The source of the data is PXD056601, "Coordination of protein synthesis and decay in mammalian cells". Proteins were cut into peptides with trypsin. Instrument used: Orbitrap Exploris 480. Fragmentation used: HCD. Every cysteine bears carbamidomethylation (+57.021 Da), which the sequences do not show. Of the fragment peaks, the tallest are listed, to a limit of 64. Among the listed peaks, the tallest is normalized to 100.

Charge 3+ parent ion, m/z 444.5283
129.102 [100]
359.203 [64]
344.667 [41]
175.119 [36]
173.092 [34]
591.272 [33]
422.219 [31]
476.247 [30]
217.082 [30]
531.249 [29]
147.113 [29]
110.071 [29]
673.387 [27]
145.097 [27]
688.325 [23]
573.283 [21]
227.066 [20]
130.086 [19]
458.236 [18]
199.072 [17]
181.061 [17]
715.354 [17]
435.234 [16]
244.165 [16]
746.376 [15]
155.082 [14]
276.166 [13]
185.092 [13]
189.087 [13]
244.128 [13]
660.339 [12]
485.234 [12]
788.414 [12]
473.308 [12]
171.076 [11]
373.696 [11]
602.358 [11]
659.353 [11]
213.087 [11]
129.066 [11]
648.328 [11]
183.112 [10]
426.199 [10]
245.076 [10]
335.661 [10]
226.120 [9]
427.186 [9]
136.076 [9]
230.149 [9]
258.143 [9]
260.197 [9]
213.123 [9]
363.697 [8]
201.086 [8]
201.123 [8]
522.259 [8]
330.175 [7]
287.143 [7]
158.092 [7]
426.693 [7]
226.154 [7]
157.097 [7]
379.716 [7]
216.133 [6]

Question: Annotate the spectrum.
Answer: {"175.119": "y1 +R", "359.203": "y3 +PS", "531.249": "y5 +GD", "659.353": "y6 +K", "330.175": "y6++", "746.376": "y7 +S", "373.696": "y7++", "422.219": "y8++ +P", "245.076": "b2 +ED", "158.092": "y1-NH3", "227.066": "b2-H2O", "217.082": "a2", "485.234": "PSKGD internal"}

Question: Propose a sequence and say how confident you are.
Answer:
- EDEDPSKGDPSR (confidence 99%)

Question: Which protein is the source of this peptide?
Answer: SWI/SNF complex subunit SMARCC1 (Smarcc1, P97496), residues 421 to 432.

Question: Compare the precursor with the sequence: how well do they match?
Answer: That is an error of -0.5 ppm, since the calculated m/z is 444.5285.